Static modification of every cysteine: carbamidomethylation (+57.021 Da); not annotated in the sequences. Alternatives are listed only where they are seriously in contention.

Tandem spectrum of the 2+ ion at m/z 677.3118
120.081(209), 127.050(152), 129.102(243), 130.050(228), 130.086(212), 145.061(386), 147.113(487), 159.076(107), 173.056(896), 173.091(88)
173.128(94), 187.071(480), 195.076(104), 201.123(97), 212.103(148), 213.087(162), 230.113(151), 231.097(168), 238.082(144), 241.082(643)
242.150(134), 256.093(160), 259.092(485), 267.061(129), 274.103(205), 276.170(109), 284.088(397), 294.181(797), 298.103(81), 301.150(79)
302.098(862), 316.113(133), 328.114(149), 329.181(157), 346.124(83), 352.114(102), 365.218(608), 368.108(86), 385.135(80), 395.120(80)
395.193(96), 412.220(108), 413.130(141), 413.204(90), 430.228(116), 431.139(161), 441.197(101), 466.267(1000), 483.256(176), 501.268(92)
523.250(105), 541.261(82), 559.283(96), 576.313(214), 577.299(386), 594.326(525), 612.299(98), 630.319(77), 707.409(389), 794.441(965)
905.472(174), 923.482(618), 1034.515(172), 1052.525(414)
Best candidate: DGEEESLQTAFK - 99%
Molecular formula: C57H88N14O24
Theoretical neutral mass: 1352.6096 Da
Precursor mass error: -0.4 ppm
Intensity explained: 85%
Backbone bonds with an ion: 10 of 11
Neutral mass: 1352.609 Da
Order not fixed by the main ion series: D1-G2
Annotation:
147.113 y1
294.181 y2
365.218 y3
466.267 y4
594.326 y5
707.409 y6
794.441 y7
923.482 y8
1052.525 y9
173.056 b2
302.098 b3
431.139 b4
129.102 y1-18
130.086 y1-17
276.170 y2-18
576.313 y5-18
577.299 y5-17
905.472 y8-18
1034.515 y9-18
284.088 b3-18
413.130 b4-18
145.061 a2
274.103 a3
159.076 internal GE-28
173.091 internal TA
173.128 internal SL-28
187.071 internal GE
201.123 internal SL
212.103 internal QT-18
230.113 internal QT
231.097 internal EE-28
241.082 internal EE-18
242.150 internal LQ
259.092 internal EE
298.103 internal GEE-18
301.150 internal QTA
316.113 internal GEE
328.114 internal EES-18
329.181 internal SLQ
346.124 internal EES
430.228 internal SLQT
120.081 immonium F

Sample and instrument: Conditions of this sample: run type: standard. The fragmentation method was HCD. Material: synthetic peptides.